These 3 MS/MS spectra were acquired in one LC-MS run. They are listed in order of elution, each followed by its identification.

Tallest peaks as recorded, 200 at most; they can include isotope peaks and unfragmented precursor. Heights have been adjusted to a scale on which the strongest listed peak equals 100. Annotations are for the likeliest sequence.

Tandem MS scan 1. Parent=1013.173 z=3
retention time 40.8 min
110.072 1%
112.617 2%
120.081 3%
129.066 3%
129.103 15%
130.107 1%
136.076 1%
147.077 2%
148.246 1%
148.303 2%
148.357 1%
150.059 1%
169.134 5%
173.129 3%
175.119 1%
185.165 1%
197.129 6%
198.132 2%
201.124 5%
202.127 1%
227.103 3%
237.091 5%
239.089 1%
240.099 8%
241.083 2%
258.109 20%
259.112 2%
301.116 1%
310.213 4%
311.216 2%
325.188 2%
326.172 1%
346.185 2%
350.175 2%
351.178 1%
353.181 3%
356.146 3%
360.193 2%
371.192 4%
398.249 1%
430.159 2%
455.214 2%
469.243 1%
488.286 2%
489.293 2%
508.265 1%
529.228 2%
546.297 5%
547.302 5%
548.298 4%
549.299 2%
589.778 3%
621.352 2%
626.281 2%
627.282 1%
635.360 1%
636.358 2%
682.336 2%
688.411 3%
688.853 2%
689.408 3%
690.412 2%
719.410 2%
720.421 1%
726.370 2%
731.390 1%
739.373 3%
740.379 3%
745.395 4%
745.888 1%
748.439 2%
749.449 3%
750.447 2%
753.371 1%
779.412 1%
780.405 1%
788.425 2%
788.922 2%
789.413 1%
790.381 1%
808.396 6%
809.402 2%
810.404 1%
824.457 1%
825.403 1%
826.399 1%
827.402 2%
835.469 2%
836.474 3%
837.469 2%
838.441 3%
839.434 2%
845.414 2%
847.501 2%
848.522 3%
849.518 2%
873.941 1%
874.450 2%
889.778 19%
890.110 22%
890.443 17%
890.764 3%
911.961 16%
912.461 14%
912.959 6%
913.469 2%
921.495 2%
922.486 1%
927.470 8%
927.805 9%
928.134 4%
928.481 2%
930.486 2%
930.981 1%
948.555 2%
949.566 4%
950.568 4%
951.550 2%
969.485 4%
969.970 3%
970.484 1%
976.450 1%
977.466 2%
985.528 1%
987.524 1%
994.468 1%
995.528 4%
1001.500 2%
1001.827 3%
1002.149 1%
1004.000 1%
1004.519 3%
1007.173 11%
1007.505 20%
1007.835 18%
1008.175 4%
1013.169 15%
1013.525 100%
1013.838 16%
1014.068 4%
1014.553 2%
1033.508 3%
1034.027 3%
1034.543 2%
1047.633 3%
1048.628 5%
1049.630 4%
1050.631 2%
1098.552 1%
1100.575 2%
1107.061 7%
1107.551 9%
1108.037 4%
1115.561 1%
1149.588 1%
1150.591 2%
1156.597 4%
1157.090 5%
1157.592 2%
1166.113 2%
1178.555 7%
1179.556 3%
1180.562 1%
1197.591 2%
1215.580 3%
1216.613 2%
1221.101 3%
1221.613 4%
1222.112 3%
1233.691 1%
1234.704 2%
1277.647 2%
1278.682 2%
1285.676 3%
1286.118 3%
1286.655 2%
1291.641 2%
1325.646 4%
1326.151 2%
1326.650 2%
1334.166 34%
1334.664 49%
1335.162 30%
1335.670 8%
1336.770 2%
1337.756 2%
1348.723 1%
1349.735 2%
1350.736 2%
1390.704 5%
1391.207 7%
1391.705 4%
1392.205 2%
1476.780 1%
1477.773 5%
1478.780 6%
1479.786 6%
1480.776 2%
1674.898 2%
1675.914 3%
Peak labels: 1334.664: y23^2 M+1, 1334.166: y23^2, 1335.162: y23^2 M+2, 890.110: y23^3 M+1, 1007.505: precursor-H2O^3 M+1, 258.109: b2, 889.778: y23^3, 1007.835: precursor-H2O^3 M+2, 890.443: y23^3 M+2, 911.961: y16^2, 1013.169: precursor^3, 912.461: y16^2 M+1, 1007.173: precursor-H2O^3, 927.805: y24^3 M+1, 1335.670: y23^2 M+3, 240.099: b2-H2O, 927.470: y24^3, 1107.061: y19^2, 1178.555: y11, 1391.207: y24^2 M+1, 912.959: y16^2 M+2, 808.396: y7, 1390.704: y24^2, 1157.090: y20^2 M+1, 928.134: y24^3 M+2, 371.192: b3, 1156.597: y20^2, 1221.613: y21^2 M+1, 1391.705: y24^2 M+2, 1008.175: precursor-H2O^3 M+3, 969.485: y17^2, 1325.646: y23-NH3^2, 353.181: b3-H2O, 1179.556: y11 M+1, 1215.580: b10, 356.146: PEE internal, 1222.112: y21^2 M+2, 1033.508: y18^2, 120.081: imm(F), 589.778: y11^2, 1221.101: y21^2, 1157.592: y20^2 M+2, 930.486: b15^2, 259.112: b2 M+1, 1326.151: y23-NH3^2 M+1, 346.185: y3, 809.402: y7 M+1, 241.083: b2-NH3, 1326.650: y23-NH3^2 M+2, 455.214: PEEV internal, 1392.205: y24^2 M+3, 1100.575: b9, 1197.591: b10-H2O, 1291.641: y12, 921.495: b15-H2O^2, 874.450: b14^2 M+1, 790.381: y7-H2O, 175.119: y1, 994.468: y9, 1115.561: b19^2, 301.116: EGN internal, 810.404: y7 M+2, 930.981: b15^2 M+1, 826.399: b7 M+1, 825.403: b7, 976.450: y9-H2O, 1098.552: y19-NH3^2, 873.941: b14^2, 1180.562: y11 M+2
Match: EQLPEEVFKDVRFEIPSADSFVEGNR (confidence 0.90)
Theoretical neutral mass: 3036.4829 Da
Share of listed intensity explained: 52%
Backbone bonds with an ion: 14 of 25
Taxon: Methanococcus maripaludis
Precursor neutral mass: 3036.497 Da

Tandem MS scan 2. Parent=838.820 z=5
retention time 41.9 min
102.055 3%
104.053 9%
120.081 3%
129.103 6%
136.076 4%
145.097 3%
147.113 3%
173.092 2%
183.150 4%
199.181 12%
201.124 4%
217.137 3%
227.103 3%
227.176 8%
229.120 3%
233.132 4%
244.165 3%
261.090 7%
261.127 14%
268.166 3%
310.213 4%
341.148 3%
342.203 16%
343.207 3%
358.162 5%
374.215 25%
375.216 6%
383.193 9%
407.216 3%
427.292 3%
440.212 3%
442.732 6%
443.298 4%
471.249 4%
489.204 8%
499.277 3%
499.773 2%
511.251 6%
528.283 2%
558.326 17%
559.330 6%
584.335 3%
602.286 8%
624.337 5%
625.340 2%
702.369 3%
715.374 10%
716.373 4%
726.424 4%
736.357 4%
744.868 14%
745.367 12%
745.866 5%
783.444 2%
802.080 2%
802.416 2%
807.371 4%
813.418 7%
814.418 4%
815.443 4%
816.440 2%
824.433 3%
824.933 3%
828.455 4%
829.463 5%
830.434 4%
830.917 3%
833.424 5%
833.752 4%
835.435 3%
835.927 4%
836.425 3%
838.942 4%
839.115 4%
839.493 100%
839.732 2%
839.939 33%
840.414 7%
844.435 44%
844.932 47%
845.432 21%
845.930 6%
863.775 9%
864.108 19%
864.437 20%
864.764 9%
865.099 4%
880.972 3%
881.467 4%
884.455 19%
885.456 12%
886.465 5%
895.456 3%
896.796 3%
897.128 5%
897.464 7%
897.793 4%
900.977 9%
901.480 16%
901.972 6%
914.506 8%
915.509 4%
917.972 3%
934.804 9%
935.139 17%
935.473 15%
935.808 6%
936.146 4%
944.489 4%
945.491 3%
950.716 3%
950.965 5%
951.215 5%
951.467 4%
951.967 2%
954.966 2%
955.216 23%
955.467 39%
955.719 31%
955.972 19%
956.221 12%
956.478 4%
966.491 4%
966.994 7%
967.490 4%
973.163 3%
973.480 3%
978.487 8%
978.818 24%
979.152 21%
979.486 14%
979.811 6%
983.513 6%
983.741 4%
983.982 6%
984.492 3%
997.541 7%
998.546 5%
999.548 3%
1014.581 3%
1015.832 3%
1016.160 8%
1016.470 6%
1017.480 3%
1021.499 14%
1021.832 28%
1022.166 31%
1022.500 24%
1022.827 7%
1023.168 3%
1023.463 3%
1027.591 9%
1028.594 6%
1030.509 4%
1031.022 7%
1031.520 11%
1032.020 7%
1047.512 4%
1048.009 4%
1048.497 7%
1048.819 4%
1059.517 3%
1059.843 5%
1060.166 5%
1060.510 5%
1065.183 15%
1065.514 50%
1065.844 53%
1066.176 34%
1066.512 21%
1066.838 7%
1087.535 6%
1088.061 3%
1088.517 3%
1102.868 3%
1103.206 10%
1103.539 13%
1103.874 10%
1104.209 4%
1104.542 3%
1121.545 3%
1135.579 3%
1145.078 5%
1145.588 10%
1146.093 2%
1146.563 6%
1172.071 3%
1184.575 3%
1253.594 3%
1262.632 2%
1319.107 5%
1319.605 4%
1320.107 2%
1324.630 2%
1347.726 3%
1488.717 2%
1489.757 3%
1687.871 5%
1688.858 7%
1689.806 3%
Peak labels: 1065.844: y28^3 M+2, 1065.514: y28^3 M+1, 1066.176: y28^3 M+3, 1022.166: y27^3 M+2, 1021.832: y27^3 M+1, 374.215: b3, 1022.500: y27^3 M+3, 978.818: y26^3 M+1, 979.152: y26^3 M+2, 864.437: y23^3 M+2, 864.108: y23^3 M+1, 884.455: b9, 935.139: y25^3 M+1, 558.326: y5, 935.473: y25^3 M+2, 1065.183: y28^3, 261.127: b2, 1021.499: y27^3, 979.486: y26^3 M+3, 1103.539: y29^3 M+2, 885.456: b9 M+1, 1103.874: y29^3 M+3, 1103.206: y29^3 M+1, 104.053: imm(M), 934.804: y25^3, 864.764: y23^3 M+3, 863.775: y23^3, 383.193: PGLD internal, 978.487: y26^3, 813.418: b8, 997.541: b10, 897.464: y24^3 M+2, 375.216: b3 M+1, 935.808: y25^3 M+3, 129.103: y1-H2O, 511.251: PGLDGA internal, 559.330: y5 M+1, 358.162: ELD internal, 897.128: y24^3 M+1, 886.465: b9 M+2, 998.546: b10 M+1, 829.463: y7, 471.249: ELDL internal, 233.132: a2, 897.793: y24^3 M+3, 310.213: b3-CH4SO, 881.467: y16^2 M+1, 814.418: b8 M+1, 120.081: imm(F), 880.972: y16^2, 999.548: b10 M+2, 824.433: y15^2, 896.796: y24^3, 147.113: y1, 1014.581: y9, 1102.868: y29^3, 268.166: IPG internal, 499.277: y9-NH3^2, 102.055: imm(E), 824.933: y15^2 M+1, 528.283: b5
Match: M[Oxidation]LIPGLDGAIMEMNVGEERELDLTAENAFGKRDPSQVK (confidence 0.90)
Theoretical neutral mass: 4189.0494 Da
Share of listed intensity explained: 41%
Backbone bonds with an ion: 17 of 37
Taxon: Methanococcus maripaludis
Precursor neutral mass: 4189.064 Da
Another precursor seems to contribute: ILDIEMIPENGFELEELSPKAK [z=3] - 227.176: b2, 342.203: b3, 443.298: y4, 584.335: b5, 715.374: b6, 828.455: b7, 1347.726: y12

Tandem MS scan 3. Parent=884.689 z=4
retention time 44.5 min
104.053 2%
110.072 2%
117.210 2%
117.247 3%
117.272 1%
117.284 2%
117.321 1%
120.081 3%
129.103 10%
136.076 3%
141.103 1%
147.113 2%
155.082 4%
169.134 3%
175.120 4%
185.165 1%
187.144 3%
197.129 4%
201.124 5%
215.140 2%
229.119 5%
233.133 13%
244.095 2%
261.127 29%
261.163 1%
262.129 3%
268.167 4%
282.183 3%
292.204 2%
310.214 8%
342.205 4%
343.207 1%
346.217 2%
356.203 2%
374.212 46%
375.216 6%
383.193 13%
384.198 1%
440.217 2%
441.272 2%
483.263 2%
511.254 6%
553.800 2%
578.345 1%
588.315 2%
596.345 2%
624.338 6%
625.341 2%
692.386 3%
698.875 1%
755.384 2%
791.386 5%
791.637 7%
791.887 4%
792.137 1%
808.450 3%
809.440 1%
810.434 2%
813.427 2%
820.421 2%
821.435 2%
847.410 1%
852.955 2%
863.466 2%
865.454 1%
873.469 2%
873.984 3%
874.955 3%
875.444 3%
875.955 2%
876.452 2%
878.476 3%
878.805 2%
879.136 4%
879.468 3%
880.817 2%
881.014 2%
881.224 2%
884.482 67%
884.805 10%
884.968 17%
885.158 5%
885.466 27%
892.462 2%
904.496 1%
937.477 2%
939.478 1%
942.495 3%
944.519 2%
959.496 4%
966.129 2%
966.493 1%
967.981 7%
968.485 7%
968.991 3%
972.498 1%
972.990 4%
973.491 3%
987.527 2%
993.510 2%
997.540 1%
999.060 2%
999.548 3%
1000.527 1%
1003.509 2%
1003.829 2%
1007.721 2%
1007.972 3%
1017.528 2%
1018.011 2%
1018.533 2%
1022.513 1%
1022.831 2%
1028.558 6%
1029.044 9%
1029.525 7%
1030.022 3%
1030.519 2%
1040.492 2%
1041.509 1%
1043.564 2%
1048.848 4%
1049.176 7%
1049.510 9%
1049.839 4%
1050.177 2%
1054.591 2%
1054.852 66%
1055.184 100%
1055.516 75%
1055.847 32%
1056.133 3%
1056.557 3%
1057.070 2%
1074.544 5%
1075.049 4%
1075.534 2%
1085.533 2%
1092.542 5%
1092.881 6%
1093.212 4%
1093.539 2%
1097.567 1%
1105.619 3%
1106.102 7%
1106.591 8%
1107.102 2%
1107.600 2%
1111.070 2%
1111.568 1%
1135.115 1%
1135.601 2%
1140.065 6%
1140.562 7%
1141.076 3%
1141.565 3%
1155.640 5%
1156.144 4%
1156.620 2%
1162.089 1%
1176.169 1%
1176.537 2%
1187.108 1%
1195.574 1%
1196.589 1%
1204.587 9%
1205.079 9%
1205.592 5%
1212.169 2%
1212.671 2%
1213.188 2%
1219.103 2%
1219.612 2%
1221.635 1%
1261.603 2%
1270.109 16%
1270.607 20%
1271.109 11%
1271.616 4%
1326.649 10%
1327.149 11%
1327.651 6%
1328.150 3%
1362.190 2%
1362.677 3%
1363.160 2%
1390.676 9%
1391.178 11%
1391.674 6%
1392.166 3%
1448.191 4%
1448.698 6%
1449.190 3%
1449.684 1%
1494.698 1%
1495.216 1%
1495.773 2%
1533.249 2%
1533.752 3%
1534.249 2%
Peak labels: 1055.184: y29^3 M+1, 1055.516: y29^3 M+2, 1054.852: y29^3, 374.212: b3, 1055.847: y29^3 M+3, 261.127: b2, 1270.607: y22^2 M+1, 1270.109: y22^2, 383.193: PGLD internal, 233.133: a2, 1271.109: y22^2 M+2, 1391.178: y25^2 M+1, 1327.149: y23^2 M+1, 1326.649: y23^2, 1205.079: y21^2 M+1, 1390.676: y25^2, 1204.587: y21^2, 310.214: b3-CH4SO, 968.485: y17^2 M+1, 967.981: y17^2, 791.637: y29^4 M+1, 1140.562: y20^2 M+1, 1327.651: y23^2 M+2, 375.216: b3 M+1, 1140.065: y20^2, 1448.698: y26^2 M+1, 511.254: PGLDGA internal, 1391.674: y25^2 M+2, 1092.881: y30^3 M+1, 1074.544: y19^2, 201.124: LD-CO internal, 1092.542: y30^3, 791.386: y29^4, 229.119: LD internal, 175.120: y1, 1075.049: y19^2 M+1, 1448.191: y26^2, 791.887: y29^4 M+2, 1093.212: y30^3 M+2, 1271.616: y22^2 M+3, 342.205: LDL internal, 197.129: b2-CH4SO, 268.167: IPG internal, 155.082: PG internal, 120.081: imm(F), 1449.190: y26^2 M+2, 692.386: y6, 875.444: y8-NH3, 262.129: b2 M+1, 874.955: y15^2, 1392.166: y25^2 M+3, 1328.150: y23^2 M+3, 187.144: LT-CO internal, 1533.752: y28^2 M+1, 968.991: y17^2 M+2, 1017.528: y18^2, 346.217: a3, 356.203: b3-H2O, 993.510: y9, 1093.539: y30^3 M+3, 1533.249: y28^2, 876.452: y8-NH3 M+1, 821.435: y7, 1261.603: y22-NH3^2, 810.434: y14^2, 1534.249: y28^2 M+2, 104.053: imm(M), 813.427: b8, 553.800: y10^2, 440.217: PGLDG internal, 892.462: y8, 215.140: LT internal, 244.095: EN internal, 997.540: b10, 1221.635: y11, 792.137: y29^4 M+3, 1449.684: y26^2 M+3, 578.345: y5, 1195.574: y21-H2O^2, 384.198: PGLD internal M+1, 343.207: LDL internal M+1, 1022.513: y28^3, 939.478: y16^2
Match: M[Oxidation]LIPGLDGAIMEMNVGEERELDLTAENAFGKR (confidence 0.99)
Theoretical neutral mass: 3534.7157 Da
Share of listed intensity explained: 63%
Backbone bonds with an ion: 24 of 31
Taxon: Methanococcus maripaludis
Precursor neutral mass: 3534.727 Da

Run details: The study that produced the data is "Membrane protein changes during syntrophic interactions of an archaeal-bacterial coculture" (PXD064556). Organisms in this study: Nitratidesulfovibrio vulgaris str. Hildenborough and Methanococcus maripaludis S2. Recorded for this sample: treatment: monoculture; material: whole cells; medium: CCMA medium, anaerobic, 37 °C; time: stationary phase. Peptides were generated by digestion with trypsin. Instrument: Orbitrap Exploris 480 (fragmentation by HCD).